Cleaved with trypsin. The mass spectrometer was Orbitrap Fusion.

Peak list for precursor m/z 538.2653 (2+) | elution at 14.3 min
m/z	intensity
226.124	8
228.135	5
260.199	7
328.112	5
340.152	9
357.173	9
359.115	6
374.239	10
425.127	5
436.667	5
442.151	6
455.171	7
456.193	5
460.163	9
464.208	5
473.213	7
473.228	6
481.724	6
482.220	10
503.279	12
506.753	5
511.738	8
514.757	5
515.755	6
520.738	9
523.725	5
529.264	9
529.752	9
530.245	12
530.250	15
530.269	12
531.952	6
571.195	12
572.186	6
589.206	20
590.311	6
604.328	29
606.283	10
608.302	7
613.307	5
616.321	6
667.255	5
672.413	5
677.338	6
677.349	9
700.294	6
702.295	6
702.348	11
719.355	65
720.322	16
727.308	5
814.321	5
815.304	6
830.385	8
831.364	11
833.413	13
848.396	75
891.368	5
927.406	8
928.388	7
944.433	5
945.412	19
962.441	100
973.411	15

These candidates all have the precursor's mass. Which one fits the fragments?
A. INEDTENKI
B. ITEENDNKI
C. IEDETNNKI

Option A, INEDTENKI. In terms of matched b and y ions, the counts are 12 for A, 7 for B and 7 for C.

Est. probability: 99%
Assigned peaks:
y2 260.20
y3 374.24
y4 503.28
y5 604.33
y6 719.36
y7 848.40
y8 962.44
y8^2 481.72
b2 228.14
b3 357.17
b6 702.30
b8 944.43
y7-18 830.39
y7-17 831.36
y8-17 945.41
y8-17^2 473.21
b3-17 340.15
b4-17 455.17
b8-17 927.41
b8-17^2 464.21
precursor-18^2 529.26
precursor-17^2 529.75
int. NEDT 460.16